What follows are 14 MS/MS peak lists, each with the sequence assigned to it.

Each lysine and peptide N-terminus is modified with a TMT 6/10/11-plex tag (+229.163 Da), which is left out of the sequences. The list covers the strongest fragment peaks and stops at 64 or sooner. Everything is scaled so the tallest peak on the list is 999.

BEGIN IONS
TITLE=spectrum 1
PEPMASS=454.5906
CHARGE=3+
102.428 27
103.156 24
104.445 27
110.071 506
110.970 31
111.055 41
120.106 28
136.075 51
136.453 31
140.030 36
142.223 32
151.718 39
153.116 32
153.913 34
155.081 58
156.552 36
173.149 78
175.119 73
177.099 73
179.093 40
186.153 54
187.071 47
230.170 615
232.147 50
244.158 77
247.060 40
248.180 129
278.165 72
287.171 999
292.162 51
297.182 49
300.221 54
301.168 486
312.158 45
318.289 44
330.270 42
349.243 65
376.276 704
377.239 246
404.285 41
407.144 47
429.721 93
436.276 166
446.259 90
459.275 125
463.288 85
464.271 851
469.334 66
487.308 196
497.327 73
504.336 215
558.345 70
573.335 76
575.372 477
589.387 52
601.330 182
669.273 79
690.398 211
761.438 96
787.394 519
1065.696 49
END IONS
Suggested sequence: FSHADAQK - confident
Bond coverage: 7 of 7; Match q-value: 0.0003; Protein match: Zinc finger protein 638 (ZNF638, A0A8I3PFL8); Observed mass: 1360.750 Da
Interpreted peaks: 110.071 is imm(H) | 187.071 is internal AD | 230.170 is cleaved tag | 244.158 is y(2)-NH3(2+) | 292.162 is b(3)-H2O(2+) | 301.168 is b(3)(2+) | 349.243 is a(1) | 376.276 is y(1) | 377.239 is b(1) | 429.721 is b(6)(2+) | 436.276 is a(2) | 446.259 is b(2)-H2O | 464.271 is b(2) | 487.308 is y(2)-NH3 | 504.336 is y(2) | 558.345 is y(3)-NH3 | 573.335 is a(3) | 575.372 is y(3) | 601.330 is b(3) | 690.398 is y(4) | 761.438 is y(5) | 787.394 is b(5)

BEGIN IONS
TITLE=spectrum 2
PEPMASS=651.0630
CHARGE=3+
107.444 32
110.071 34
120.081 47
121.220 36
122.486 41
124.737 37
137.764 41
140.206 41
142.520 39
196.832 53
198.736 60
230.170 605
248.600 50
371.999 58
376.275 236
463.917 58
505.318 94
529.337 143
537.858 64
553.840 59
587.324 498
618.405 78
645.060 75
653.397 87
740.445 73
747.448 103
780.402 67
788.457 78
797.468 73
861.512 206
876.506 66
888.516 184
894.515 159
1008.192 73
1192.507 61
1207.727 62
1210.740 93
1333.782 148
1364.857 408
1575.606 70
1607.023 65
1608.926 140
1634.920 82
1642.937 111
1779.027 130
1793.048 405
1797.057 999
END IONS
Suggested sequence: IEDIKFELEK - confident
Bond coverage: 8 of 9; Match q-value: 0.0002; Protein match: Interferon-induced GTP-binding protein Mx1 (MX1, Q9N0Y3); Observed mass: 1950.167 Da
Interpreted peaks: 120.081 is imm(F) | 230.170 is cleaved tag | 376.275 is y(1) | 505.318 is y(2) | 529.337 is b(5)(2+) | 587.324 is b(3) | 618.405 is y(3) | 645.060 is prec-H2O(3+) | 740.445 is y(8)(2+) | 747.448 is y(4) | 788.457 is b(9)(2+) | 876.506 is y(5)-H2O | 894.515 is y(5) | 1333.782 is b(7) | 1364.857 is y(7) | 1608.926 is y(9)

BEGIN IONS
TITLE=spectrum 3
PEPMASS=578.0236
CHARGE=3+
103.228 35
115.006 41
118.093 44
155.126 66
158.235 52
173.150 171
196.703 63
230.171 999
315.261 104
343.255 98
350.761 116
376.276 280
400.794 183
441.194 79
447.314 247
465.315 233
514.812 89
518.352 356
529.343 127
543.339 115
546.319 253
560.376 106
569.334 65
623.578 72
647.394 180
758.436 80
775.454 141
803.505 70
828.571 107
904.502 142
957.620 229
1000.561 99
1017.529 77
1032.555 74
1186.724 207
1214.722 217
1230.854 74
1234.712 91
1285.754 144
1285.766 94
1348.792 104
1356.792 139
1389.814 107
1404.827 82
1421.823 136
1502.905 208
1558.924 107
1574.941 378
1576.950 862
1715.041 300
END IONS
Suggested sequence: IKQEQEAAK - confident
Bond coverage: 8 of 8; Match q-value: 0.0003; Protein match: Cysteine--tRNA ligase, cytoplasmic (CARS1, A0A8C0PGU1); Observed mass: 1731.049 Da
Interpreted peaks: 230.171 is cleaved tag | 315.261 is a(1) | 343.255 is b(1) | 350.761 is b(2)(2+) | 376.276 is y(1) | 447.314 is y(2) | 518.352 is y(3) | 543.339 is b(5)(2+) | 647.394 is y(4) | 775.454 is y(5) | 828.571 is b(3) | 904.502 is y(6) | 957.620 is b(4) | 1032.555 is y(7) | 1186.724 is a(6) | 1214.722 is b(6) | 1285.754 is b(7) | 1356.792 is b(8) | 1389.814 is y(8)

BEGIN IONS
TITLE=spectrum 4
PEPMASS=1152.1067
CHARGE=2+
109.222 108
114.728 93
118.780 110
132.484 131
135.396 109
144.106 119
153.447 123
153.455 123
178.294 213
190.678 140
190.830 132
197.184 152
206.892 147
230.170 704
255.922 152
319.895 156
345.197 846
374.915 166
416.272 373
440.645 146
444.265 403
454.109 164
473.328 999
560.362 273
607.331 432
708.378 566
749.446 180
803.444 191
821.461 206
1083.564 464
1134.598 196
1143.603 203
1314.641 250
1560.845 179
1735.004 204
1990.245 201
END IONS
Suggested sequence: DVYTIFDTELESTSPK - confident
Bond coverage: 8 of 15; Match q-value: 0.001; Protein match: Exocyst complex component (EXOC6B, A0A8C0RS33); Observed mass: 2302.199 Da
Interpreted peaks: 230.170 is cleaved tag | 345.197 is b(1) | 416.272 is a(2) | 444.265 is b(2) | 473.328 is y(2) | 560.362 is y(3) | 607.331 is b(3) | 708.378 is b(4) | 803.444 is b(5)-H2O | 821.461 is b(5) | 1083.564 is b(7) | 1143.603 is prec-NH3(2+)

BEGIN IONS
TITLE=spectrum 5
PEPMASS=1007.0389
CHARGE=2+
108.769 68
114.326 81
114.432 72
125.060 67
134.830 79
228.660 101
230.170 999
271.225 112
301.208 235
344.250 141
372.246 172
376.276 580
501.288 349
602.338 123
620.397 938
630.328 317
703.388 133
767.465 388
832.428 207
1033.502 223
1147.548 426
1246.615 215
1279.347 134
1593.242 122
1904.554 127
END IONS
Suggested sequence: AAEETTSNNVFPFK - confident
Bond coverage: 10 of 13; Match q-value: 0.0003; Observed mass: 2012.063 Da
Interpreted peaks: 230.170 is cleaved tag | 301.208 is b(1) | 344.250 is a(2) | 372.246 is b(2) | 376.276 is y(1) | 501.288 is b(3) | 602.338 is a(4) | 620.397 is y(3) | 630.328 is b(4) | 767.465 is y(4) | 832.428 is b(6) | 1033.502 is b(8) | 1147.548 is b(9) | 1246.615 is b(10)

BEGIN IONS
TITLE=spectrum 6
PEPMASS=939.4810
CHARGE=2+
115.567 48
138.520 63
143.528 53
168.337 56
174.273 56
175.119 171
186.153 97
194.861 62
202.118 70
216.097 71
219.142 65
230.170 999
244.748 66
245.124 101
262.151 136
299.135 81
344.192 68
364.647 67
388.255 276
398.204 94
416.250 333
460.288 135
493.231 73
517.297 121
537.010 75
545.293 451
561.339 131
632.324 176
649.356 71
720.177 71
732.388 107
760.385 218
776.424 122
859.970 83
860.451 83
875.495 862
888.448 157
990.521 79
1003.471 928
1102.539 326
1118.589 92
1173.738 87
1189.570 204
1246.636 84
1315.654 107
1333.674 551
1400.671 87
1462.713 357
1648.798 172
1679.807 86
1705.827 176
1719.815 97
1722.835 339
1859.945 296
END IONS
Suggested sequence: WESQQDVSQTVVSR - confident
Bond coverage: 12 of 13; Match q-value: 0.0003; Observed mass: 1876.947 Da
Interpreted peaks: 175.119 is y(1) | 216.097 is internal SQ | 230.170 is cleaved tag | 245.124 is y(2)-NH3 | 262.151 is y(2) | 344.192 is y(3)-NH3 | 388.255 is a(1) | 416.250 is b(1) | 460.288 is y(4) | 517.297 is a(2) | 545.293 is b(2) | 561.339 is y(5) | 632.324 is b(3) | 732.388 is a(4) | 760.385 is b(4) | 776.424 is y(7) | 860.451 is a(5) | 875.495 is y(8) | 888.448 is b(5) | 990.521 is y(9) | 1003.471 is b(6) | 1102.539 is b(7) | 1118.589 is y(10) | 1189.570 is b(8) | 1246.636 is y(11) | 1315.654 is y(12)-H2O | 1333.674 is y(12) | 1400.671 is b(10)-H2O | 1462.713 is y(13)

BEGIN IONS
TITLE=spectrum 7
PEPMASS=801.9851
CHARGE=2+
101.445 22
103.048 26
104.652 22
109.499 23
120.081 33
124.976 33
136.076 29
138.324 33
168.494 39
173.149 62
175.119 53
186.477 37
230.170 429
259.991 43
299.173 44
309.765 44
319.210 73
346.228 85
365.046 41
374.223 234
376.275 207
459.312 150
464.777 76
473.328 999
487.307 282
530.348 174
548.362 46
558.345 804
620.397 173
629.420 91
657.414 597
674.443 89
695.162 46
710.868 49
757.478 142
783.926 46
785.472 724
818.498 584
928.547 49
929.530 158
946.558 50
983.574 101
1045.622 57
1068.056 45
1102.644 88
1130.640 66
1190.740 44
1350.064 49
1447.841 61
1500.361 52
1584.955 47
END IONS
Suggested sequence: GSLAVQPTFPK - confident
Bond coverage: 8 of 10; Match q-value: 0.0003; Observed mass: 1601.956 Da
Interpreted peaks: 120.081 is imm(F) | 230.170 is cleaved tag | 299.173 is internal AVQ | 346.228 is a(2) | 374.223 is b(2) | 376.275 is y(1) | 459.312 is a(3) | 464.777 is y(6)-H2O(2+) | 473.328 is y(2) | 487.307 is b(3) | 530.348 is a(4) | 558.345 is b(4) | 620.397 is y(3) | 629.420 is a(5) | 657.414 is b(5) | 757.478 is a(6) | 785.472 is b(6) | 818.498 is y(5) | 928.547 is y(6)-H2O | 929.530 is y(6)-NH3 | 946.558 is y(6) | 983.574 is b(8) | 1045.622 is y(7) | 1102.644 is a(9) | 1130.640 is b(9)

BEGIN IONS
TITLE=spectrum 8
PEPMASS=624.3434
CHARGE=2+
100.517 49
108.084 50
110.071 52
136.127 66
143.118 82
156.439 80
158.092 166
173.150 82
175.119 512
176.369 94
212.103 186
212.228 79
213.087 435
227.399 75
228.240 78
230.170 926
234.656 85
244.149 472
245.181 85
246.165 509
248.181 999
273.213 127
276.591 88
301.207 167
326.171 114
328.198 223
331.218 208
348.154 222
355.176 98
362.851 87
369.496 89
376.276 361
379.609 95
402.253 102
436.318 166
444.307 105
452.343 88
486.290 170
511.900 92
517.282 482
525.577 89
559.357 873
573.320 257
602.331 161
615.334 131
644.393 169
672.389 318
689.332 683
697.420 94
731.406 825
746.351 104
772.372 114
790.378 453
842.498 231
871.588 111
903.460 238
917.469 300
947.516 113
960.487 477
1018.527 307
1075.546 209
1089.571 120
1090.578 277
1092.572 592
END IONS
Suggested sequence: TADGDTLGLR - confident
Bond coverage: 8 of 9; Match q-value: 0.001; Observed mass: 1246.672 Da
Interpreted peaks: 158.092 is y(1)-NH3 | 175.119 is y(1) | 230.170 is cleaved tag | 328.198 is y(3)-NH3 | 331.218 is b(1) | 402.253 is b(2) | 517.282 is b(3) | 559.357 is y(5) | 615.334 is prec-H2O(2+) | 689.332 is b(5) | 731.406 is y(7) | 772.372 is b(6)-H2O | 790.378 is b(6) | 903.460 is b(7) | 917.469 is y(9) | 960.487 is b(8)

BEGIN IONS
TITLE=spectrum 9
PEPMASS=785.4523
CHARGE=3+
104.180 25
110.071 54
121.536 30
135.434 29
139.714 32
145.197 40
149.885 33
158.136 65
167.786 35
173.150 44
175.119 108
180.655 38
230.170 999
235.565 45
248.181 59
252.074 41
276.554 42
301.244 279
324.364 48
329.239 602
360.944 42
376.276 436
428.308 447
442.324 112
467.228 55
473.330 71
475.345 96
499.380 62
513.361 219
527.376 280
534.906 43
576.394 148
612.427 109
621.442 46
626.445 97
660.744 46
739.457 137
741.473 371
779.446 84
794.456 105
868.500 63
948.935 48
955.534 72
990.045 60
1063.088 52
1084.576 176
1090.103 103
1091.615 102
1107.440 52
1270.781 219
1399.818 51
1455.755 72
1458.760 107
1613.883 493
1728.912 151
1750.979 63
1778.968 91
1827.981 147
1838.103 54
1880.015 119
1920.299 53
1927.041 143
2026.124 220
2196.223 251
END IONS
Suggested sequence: VVVVDGKDESEYTVK - confident
Bond coverage: 12 of 14; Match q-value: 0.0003; Observed mass: 2353.335 Da
Interpreted peaks: 230.170 is cleaved tag | 301.244 is a(1) | 329.239 is b(1) | 376.276 is y(1) | 428.308 is b(2) | 475.345 is y(2) | 499.380 is a(3) | 527.376 is b(3) | 576.394 is y(3) | 626.445 is b(4) | 739.457 is y(4) | 741.473 is b(5) | 779.446 is prec-H2O(3+) | 868.500 is y(5) | 955.534 is y(6) | 990.045 is b(14)(2+) | 1084.576 is y(7) | 1270.781 is b(8) | 1399.818 is b(9) | 1613.883 is y(10) | 1728.912 is y(11) | 1750.979 is a(12) | 1778.968 is b(12) | 1827.981 is y(12) | 1880.015 is b(13) | 1927.041 is y(13) | 2026.124 is y(14)

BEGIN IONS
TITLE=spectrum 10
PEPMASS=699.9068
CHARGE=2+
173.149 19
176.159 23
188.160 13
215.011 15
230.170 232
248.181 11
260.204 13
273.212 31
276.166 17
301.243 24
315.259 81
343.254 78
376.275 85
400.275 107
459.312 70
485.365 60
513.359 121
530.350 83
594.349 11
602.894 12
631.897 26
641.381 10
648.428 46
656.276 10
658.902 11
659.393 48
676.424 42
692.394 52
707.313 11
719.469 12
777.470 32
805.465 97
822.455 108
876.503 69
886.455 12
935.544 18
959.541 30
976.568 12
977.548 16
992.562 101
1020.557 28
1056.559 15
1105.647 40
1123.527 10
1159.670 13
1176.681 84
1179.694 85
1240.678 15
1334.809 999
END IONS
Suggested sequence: LGIYEAM(ox)K - confident
Bond coverage: 7 of 7; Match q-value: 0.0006; Observed mass: 1397.799 Da
Interpreted peaks: 230.170 is cleaved tag | 315.259 is a(1) | 343.254 is b(1) | 376.275 is y(1) | 400.275 is b(2) | 459.312 is y(2)-CH4SO | 485.365 is a(3) | 513.359 is b(3) | 530.350 is y(3)-CH4SO | 594.349 is y(3) | 648.428 is a(4) | 659.393 is y(4)-CH4SO | 676.424 is b(4) | 777.470 is a(5) | 805.465 is b(5) | 822.455 is y(5)-CH4SO | 876.503 is b(6) | 886.455 is y(5) | 935.544 is y(6)-CH4SO | 959.541 is b(7)-CH4SO | 992.562 is y(7)-CH4SO | 1056.559 is y(7)

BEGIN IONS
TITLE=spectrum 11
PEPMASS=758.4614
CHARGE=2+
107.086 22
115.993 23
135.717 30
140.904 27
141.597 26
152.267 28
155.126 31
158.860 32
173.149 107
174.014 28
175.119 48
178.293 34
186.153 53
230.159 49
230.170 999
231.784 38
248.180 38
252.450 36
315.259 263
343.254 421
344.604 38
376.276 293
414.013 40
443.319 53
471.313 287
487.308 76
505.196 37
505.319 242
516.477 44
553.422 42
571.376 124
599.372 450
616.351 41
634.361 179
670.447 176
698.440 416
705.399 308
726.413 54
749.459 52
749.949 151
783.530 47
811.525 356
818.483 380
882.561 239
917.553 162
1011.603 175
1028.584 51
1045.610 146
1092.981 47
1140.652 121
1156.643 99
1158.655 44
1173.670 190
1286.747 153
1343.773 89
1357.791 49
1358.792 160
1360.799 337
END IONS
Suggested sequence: LQQVLAEEK - confident
Bond coverage: 8 of 8; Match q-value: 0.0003; Protein match: Active breakpoint cluster region-related protein (ABR, A0A8I3NS17); Observed mass: 1514.908 Da
Interpreted peaks: 230.170 is cleaved tag | 315.259 is a(1) | 343.254 is b(1) | 376.276 is y(1) | 443.319 is a(2) | 471.313 is b(2) | 487.308 is y(2)-H2O | 505.319 is y(2) | 571.376 is a(3) | 599.372 is b(3) | 616.351 is y(3)-H2O | 634.361 is y(3) | 670.447 is a(4) | 698.440 is b(4) | 705.399 is y(4) | 749.459 is prec-H2O(2+) | 749.949 is prec-NH3(2+) | 783.530 is a(5) | 811.525 is b(5) | 818.483 is y(5) | 882.561 is b(6) | 917.553 is y(6) | 1011.603 is b(7) | 1028.584 is y(7)-NH3 | 1045.610 is y(7) | 1140.652 is b(8) | 1156.643 is y(8)-NH3 | 1173.670 is y(8)

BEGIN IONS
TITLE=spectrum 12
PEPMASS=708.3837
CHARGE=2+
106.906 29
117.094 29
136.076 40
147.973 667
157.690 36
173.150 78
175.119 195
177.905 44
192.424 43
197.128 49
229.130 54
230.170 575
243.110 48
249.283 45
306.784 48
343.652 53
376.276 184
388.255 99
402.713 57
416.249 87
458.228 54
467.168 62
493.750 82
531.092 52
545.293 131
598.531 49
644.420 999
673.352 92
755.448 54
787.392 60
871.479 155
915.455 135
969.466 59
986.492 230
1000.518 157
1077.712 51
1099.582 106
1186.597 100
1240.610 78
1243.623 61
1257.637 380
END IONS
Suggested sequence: WEQNQALAAR - confident
Bond coverage: 8 of 9; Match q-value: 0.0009; Protein match: Laminin subunit alpha-5 (LAMA5, A0A8C0Z4K3); Observed mass: 1414.753 Da
Interpreted peaks: 175.119 is y(1) | 229.130 is y(2)-NH3 | 230.170 is cleaved tag | 388.255 is a(1) | 416.249 is b(1) | 545.293 is b(2) | 673.352 is b(3) | 787.392 is b(4) | 871.479 is y(8) | 915.455 is b(5) | 969.466 is b(6)-NH3 | 986.492 is b(6) | 1000.518 is y(9) | 1099.582 is b(7)

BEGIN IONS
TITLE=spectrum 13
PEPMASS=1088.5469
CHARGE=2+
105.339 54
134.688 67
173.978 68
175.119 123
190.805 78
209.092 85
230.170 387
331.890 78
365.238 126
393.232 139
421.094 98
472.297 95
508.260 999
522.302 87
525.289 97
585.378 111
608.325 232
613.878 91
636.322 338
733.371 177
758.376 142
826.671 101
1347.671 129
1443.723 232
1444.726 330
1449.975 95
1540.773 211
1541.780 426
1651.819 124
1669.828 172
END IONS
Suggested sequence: YDQPPPVTYQPQQTER - probable
Bond coverage: 6 of 15; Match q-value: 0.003; Protein match: Protein salvador homolog 1 (SAV1, A0A8C0MIA2); Observed mass: 2175.079 Da
Interpreted peaks: 175.119 is y(1) | 230.170 is cleaved tag | 365.238 is a(1) | 393.232 is b(1) | 508.260 is b(2) | 608.325 is a(3) | 636.322 is b(3) | 733.371 is b(4) | 758.376 is y(6) | 1443.723 is y(12) | 1444.726 is y(12) iso1 | 1540.773 is y(13) | 1651.819 is y(14)-NH3

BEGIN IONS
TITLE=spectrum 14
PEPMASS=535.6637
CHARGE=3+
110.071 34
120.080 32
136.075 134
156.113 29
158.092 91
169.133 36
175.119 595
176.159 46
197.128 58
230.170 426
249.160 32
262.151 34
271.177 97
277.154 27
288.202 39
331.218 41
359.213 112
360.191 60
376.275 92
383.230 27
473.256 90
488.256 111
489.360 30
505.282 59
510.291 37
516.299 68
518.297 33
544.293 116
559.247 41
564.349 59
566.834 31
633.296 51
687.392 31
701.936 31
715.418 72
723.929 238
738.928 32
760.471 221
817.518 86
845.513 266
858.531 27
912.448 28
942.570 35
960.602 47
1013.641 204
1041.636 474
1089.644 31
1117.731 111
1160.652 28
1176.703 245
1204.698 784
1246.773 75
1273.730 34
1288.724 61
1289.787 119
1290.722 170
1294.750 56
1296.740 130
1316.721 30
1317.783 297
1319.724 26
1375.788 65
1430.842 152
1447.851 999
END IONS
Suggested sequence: EEKPVYILR - confident
Bond coverage: 8 of 8; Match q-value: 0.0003; Observed mass: 1603.969 Da
Interpreted peaks: 136.075 is imm(Y) | 158.092 is y(1)-NH3 | 169.133 is internal PV-CO | 175.119 is y(1) | 197.128 is internal PV | 230.170 is cleaved tag | 249.160 is internal YI-CO | 271.177 is y(2)-NH3 | 277.154 is internal YI | 288.202 is y(2) | 331.218 is a(1) | 359.213 is b(1) | 360.191 is internal PVY | 488.256 is b(2) | 564.349 is y(4) | 760.471 is y(6) | 817.518 is a(3) | 845.513 is b(3) | 942.570 is b(4) | 1013.641 is a(5) | 1041.636 is b(5) | 1117.731 is y(7) | 1176.703 is a(6) | 1204.698 is b(6) | 1246.773 is y(8) | 1289.787 is a(7) | 1317.783 is b(7)

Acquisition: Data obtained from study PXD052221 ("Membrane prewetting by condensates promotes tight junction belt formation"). Sample: Canis lupus familiaris. Cleaved with trypsin. Run on Orbitrap Fusion Lumos.